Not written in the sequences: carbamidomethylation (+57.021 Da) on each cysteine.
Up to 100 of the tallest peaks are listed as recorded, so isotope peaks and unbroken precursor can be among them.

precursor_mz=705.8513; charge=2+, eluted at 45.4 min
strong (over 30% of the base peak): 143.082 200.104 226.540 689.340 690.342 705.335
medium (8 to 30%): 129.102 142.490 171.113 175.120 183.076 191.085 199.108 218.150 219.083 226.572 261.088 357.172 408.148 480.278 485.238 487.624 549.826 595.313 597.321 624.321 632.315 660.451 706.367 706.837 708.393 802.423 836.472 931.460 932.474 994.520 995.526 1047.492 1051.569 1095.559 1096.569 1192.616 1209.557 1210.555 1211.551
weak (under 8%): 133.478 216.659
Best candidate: SMPTSAQIDYVAK (confidence 0.99)
PTMs: none | Theoretical neutral mass: 1409.6861 Da | Intensity explained: 20% | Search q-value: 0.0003 | Stretches of unproven order: S1-M2, S5-Q7, Y10-V11, A12-K13
Labelled peaks: 129.102 y1-H2O, 191.085 a2, 218.150 y2, 219.083 b2, 480.278 y4, 595.313 y5, 708.393 y6, 994.520 y9, 995.526 y9 iso1, 1095.559 y10, 1096.569 y10 iso1, 1192.616 y11
Probably mixed in: AQYDEIGPSICR, charge 2, m/z 704.83; its peaks: 175.120 y1, 200.104 b2, 632.315 y5, 689.340 y6, 802.423 y7, 931.460 y8, 1209.557 y10

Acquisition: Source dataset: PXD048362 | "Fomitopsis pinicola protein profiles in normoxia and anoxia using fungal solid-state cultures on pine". Biological source: Fomitopsis pinicola. Proteins were cut into peptides with trypsin. The measurements were made on Orbitrap Exploris 480.